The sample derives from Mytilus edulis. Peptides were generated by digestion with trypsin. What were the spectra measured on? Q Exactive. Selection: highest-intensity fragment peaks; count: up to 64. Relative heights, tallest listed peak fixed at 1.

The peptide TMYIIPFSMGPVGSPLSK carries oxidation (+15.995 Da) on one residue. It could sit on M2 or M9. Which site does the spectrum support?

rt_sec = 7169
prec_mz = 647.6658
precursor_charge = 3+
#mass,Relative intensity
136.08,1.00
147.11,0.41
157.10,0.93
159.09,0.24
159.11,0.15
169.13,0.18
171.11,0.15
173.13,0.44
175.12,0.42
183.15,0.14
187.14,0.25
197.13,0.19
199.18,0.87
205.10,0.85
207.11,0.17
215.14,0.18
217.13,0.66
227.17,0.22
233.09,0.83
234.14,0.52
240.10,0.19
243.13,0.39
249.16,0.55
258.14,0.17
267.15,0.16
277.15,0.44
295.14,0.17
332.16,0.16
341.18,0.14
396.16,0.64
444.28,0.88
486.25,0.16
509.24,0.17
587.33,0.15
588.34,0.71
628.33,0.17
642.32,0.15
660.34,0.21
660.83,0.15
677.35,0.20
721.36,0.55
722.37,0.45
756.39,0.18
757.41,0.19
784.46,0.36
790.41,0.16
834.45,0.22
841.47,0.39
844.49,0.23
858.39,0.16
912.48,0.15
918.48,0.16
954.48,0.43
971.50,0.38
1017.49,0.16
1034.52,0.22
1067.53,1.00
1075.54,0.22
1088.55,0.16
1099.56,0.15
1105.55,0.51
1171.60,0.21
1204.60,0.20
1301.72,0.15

The residue carrying it is M9: TMYIIPFSM[Oxidation]GPVGSPLSK. The assignment to M9 agrees with b2 at 233.09, b3 at 396.16 and y11 at 1075.54, while the assignment to M2 does not.

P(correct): 99%
Ion assignments: 136.08 (immonium Y) | 147.11 (y1) | 205.10 (a2) | 233.09 (b2) | 234.14 (y2) | 332.16 (internal PFS) | 341.18 (internal PVGS) | 396.16 (b3) | 444.28 (y4) | 509.24 (b4) | 588.34 (y6) | 628.33 (y13-64(2+)) | 660.34 (y13(2+)) | 784.46 (y8) | 841.47 (y9) | 1075.54 (y11) | 1204.60 (y12-18)